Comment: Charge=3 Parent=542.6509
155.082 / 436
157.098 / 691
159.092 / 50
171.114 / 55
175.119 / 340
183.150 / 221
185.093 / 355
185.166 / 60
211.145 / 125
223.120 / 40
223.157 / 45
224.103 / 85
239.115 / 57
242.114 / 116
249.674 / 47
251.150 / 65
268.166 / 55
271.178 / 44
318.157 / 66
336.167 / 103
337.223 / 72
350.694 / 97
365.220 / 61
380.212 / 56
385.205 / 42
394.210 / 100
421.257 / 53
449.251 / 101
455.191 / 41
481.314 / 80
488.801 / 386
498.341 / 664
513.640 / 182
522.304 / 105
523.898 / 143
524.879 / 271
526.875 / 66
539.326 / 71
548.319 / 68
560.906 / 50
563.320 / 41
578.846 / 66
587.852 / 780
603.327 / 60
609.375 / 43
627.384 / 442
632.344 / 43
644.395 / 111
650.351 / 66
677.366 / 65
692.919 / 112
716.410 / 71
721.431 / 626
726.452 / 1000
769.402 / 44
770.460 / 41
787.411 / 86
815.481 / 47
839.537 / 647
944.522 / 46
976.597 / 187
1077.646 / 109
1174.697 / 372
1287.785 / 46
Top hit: SPGPLPTHLVEPLIR (99%)
Modified residues: none
Chemical formula: C75H124N20O20
Precursor mass error: +0.5 ppm
Matched intensity: 87%
Measured neutral mass: 1624.931 Da
Peak identities: 155.082: int(PG), 157.098: a2, 175.119: y1, 183.150: int(PL-CO), 185.093: b2, 211.145: int(PL), 223.157: int(HL-CO), 224.103: b3-H2O, 239.115: int(TH), 242.114: b3, 249.674: y4++, 251.150: int(HL), 268.166: int(GPL), 271.178: y2-NH3, 318.157: int(PTH-H2O), 336.167: int(PTH), 365.220: int(PGPL), 385.205: b8-H2O++, 394.210: b8++, 449.251: int(LPTH), 481.314: y4-NH3, 488.801: y8++, 498.341: y4, 513.640: y14+++, 539.326: y9++, 548.319: int(PTHLV), 563.320: int(PGPLPT), 578.846: y10-H2O++, 587.852: y10++, 609.375: y5-H2O, 627.384: y5, 632.344: b7-H2O, 644.395: y11++, 650.351: b7, 677.366: int(PTHLVE), 692.919: y12++, 721.431: y13++, 726.452: y6, 769.402: b8-H2O, 787.411: b8, 839.537: y7, 976.597: y8, 1077.646: y9, 1174.697: y10, 1287.785: y11

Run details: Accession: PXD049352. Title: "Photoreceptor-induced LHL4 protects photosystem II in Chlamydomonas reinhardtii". The sample analysed here came from Chlamydomonas reinhardtii. The digestion used trypsin. Instrument = Orbitrap Exploris 480.